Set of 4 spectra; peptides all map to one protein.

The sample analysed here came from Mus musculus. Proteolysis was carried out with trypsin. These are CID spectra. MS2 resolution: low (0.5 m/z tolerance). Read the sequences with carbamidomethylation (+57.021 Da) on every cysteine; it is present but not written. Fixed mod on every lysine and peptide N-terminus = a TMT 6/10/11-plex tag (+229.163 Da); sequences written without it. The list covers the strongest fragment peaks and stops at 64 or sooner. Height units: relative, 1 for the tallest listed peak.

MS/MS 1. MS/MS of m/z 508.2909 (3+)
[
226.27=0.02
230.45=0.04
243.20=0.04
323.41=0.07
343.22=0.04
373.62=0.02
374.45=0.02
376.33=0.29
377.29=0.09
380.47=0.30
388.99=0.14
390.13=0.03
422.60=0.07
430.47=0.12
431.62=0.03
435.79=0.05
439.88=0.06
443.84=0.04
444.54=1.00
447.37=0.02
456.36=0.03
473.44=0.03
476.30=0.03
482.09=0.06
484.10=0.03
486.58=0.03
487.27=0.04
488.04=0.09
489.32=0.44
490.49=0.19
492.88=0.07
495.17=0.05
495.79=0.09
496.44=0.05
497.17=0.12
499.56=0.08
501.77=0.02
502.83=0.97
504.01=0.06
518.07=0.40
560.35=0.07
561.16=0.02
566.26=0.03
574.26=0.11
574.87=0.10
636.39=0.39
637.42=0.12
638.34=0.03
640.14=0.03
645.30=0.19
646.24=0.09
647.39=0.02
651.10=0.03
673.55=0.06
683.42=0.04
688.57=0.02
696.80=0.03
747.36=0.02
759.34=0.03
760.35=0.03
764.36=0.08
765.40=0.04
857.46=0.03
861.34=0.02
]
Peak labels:
mz,ion
376.33,y1 +K
489.32,y2 +L
636.39,y3 +F
764.36,y4 +Q
439.88,y5++ +N
645.30,b3 +FMH
759.34,b4 +N
380.47,b4++
444.54,b5++ +Q
518.07,b6++ +F
574.26,b7++ or y7++
490.49,y2 M+1
637.42,y3 M+1
646.24,b3 M+1
765.40,y4 M+1
Candidates:
1. FMHNQFLK (prob. 99%)

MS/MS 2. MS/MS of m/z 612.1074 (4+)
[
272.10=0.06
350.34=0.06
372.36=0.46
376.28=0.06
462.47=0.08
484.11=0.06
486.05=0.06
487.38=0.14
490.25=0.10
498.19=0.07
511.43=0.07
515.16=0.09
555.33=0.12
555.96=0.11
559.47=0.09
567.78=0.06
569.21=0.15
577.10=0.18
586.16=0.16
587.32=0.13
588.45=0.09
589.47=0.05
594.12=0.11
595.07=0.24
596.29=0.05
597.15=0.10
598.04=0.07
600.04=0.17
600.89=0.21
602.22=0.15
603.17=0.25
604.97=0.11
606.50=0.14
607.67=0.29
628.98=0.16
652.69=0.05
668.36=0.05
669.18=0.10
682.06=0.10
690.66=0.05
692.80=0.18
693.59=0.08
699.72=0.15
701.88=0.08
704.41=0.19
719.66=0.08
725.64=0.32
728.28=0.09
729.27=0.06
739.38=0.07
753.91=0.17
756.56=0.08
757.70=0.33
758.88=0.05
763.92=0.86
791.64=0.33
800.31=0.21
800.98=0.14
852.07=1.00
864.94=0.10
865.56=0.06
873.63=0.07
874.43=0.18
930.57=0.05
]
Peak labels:
mz,ion
272.10,y2 +PR
515.16,y4 +SR
586.16,y5 +A
350.34,y6++ +L
669.18,y12++
704.41,y13++ +A
753.91,y14++ +V
852.07,y16++ +PV
701.88,y19+++ +FPR
490.25,b2 +LF
372.36,b4++ +PR
555.33,b8++
628.98,b9++ +F
692.80,b10++ +Q
874.43,b14++
725.64,b18+++
498.19,y4-NH3
791.64,b13-H2O++
559.47,a3
607.67,p-H2O++++
Candidates:
1. LFPRPVVAFQAGSFLASRPR (prob. 99%)

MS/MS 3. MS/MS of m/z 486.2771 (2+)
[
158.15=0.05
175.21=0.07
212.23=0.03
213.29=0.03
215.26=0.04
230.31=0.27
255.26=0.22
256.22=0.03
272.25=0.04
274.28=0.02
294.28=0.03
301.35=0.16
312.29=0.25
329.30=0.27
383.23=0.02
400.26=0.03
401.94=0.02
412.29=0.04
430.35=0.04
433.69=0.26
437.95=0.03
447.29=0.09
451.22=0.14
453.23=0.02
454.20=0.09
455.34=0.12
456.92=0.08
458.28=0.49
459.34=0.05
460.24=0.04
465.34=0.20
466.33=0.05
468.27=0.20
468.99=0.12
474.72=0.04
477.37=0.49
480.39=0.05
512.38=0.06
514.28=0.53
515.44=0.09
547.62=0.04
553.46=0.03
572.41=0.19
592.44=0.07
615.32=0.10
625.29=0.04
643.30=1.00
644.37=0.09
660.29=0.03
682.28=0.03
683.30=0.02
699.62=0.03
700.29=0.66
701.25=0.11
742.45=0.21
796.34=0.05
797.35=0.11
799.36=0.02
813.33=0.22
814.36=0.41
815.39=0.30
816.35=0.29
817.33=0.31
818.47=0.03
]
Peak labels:
mz,ion
175.21,y1 +R
272.25,y2 +P
400.26,y4 +AG
514.28,y6 +GG
643.30,y7 +E
458.28,b2 +VE
572.41,b4 +GG
700.29,b6 +AG
797.35,b7 +P
158.15,y1-NH3
383.23,y4-NH3
682.28,b6-H2O
301.35,a1
430.35,a2
615.32,a5
329.30,b1 or y3
477.37,p-H2O++
459.34,b2 M+1
644.37,y7 M+1
701.25,b6 M+1
Candidates:
1. VEGGAGPR (prob. 99%)

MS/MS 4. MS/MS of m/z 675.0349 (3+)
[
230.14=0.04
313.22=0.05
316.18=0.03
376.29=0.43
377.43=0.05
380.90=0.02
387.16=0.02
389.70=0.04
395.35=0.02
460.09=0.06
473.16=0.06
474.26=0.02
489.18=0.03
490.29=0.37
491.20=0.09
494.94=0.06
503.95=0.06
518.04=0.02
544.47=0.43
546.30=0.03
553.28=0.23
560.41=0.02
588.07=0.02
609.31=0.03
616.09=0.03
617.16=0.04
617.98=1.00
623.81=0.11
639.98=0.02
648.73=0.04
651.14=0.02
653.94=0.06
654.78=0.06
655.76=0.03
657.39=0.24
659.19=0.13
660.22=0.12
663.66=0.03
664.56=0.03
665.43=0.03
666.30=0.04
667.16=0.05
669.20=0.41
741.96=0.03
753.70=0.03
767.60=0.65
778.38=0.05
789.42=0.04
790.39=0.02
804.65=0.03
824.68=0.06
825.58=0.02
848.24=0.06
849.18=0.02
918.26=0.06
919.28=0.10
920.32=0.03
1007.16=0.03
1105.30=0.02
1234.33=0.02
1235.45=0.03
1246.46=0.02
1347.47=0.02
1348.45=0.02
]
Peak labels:
mz,ion
376.29,y1 +K
490.29,y2 +N
789.42,y4 +LW
918.26,y5 +E
848.24,b5
919.28,b6 +A
1105.30,b8 +SV
1234.33,b9 +E
617.98,b9++
1347.47,b10 +L
767.60,b11++ +W
473.16,y2-NH3
659.19,y3-NH3
544.47,b8-H2O++
553.28,b8++ or y7++
669.20,p-H2O+++
377.43,y1 M+1
474.26,y2-NH3 M+1
491.20,y2 M+1
790.39,y4 M+1
849.18,b5 M+1
920.32,b6 M+1
1348.45,b10 M+1
Candidates:
1. EENFVASVELWNK (prob. 99%)

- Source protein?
  MAP kinase-activating death domain protein (Madd, Q80U28).